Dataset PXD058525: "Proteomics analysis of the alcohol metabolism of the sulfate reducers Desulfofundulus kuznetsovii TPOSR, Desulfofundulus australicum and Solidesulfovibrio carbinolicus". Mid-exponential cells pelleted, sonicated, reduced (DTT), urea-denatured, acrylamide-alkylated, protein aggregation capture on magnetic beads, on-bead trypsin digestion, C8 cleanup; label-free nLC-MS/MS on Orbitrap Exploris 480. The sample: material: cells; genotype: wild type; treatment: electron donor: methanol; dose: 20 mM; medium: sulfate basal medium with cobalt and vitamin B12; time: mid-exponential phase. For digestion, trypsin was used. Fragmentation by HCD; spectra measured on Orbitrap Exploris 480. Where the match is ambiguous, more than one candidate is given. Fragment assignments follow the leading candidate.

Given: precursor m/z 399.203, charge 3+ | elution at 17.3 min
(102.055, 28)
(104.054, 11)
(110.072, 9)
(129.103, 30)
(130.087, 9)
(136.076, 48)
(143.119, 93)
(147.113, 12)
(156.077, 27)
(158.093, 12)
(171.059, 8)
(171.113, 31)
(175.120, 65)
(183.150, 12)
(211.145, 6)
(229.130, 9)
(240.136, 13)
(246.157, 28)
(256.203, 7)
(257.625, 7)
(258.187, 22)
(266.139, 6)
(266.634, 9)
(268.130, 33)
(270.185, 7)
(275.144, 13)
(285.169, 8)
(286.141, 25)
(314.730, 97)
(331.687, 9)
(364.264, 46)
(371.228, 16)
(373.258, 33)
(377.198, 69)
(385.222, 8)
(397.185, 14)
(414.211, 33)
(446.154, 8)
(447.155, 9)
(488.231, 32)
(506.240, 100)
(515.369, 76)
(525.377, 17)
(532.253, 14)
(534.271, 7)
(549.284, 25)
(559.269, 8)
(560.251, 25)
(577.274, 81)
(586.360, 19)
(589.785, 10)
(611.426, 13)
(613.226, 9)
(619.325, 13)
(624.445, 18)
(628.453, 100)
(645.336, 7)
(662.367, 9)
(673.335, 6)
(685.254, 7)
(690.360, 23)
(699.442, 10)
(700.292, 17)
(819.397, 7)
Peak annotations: y1 +R (175.120) | y2 +A (246.157) | y3 +M (377.198) | y4 +E (506.240) | y5 +L (619.325) | y8 2+ +REY (534.271) | b2 +QR (285.169) | b3 +E (414.211) | b4 +Y (577.274) | b5 +L (690.360) | b6 +E (819.397) | y1-NH3 (158.093) | y2-NH3 (229.130) | y4-H2O (488.231) | b3-NH3 (397.185) | b4-H2O (559.269) | b4-NH3 (560.251) | b5-NH3 (673.335) | a5 (662.367) | Imm-E (102.055) | Imm-M (104.054) | Imm-Y (136.076)
Putative peptide: QREYLEMAR
Certainty: near certain, 99%
PTMs: none; Chemical formula: C50H82N16O16S; Calculated monoisotopic mass: 1194.5815 Da; Intensity explained: 40%; Bonds covered: 8 of 8; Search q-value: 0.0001; Protein: Sensory/regulatory protein RpfC (C3Y92_11755, A0A4P6HRE3); Observed mass: 1194.587 Da